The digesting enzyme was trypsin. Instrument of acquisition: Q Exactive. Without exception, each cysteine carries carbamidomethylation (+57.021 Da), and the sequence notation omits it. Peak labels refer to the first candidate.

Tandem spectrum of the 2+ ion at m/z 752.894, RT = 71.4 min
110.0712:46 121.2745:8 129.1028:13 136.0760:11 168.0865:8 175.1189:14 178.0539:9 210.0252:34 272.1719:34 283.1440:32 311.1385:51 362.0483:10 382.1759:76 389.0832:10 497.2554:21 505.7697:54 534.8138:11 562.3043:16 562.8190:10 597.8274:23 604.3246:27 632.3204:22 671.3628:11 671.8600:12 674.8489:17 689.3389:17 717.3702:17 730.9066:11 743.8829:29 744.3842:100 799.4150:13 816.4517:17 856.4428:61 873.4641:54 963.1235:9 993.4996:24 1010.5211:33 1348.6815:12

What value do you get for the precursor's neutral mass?
In daltons, 1503.773, from (m/z − 1.00728) × 2.

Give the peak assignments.
immonium H	110.0712
immonium Y	136.0760
y1	175.1189
y2	272.1719
a2	283.1440
b2	311.1385
b3	382.1759
y8-NH3²⁺	497.2554
y8²⁺	505.7697
y9²⁺	562.3043
y10²⁺	597.8274
a5	604.3246
b5	632.3204
y11²⁺	671.3628
y11²⁺ iso1	671.8600
b6	689.3389
precursor-H2O²⁺	743.8829
precursor-NH3²⁺	744.3842
y6-NH3	799.4150
y6	816.4517
y7-NH3	856.4428
y7	873.4641
y8-NH3	993.4996
y8	1010.5211

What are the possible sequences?
YFALHGPQYRPR (99%)

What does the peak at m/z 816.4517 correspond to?
m/z 816.4517 corresponds to y6, i.e. the last 6 residues (PQYRPR), charge 1+.

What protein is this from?
Uncharacterized protein (C3747_22g313, A0A2V2X822, Trypanosoma cruzi), residues 203 to 214 (not unique: other genes encoding it, 2).

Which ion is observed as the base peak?
Ion: precursor-NH3²⁺. m/z: 744.3842. Corresponds to the whole peptide after loss of ammonia.

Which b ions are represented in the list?
b2, b3, b5 and b6.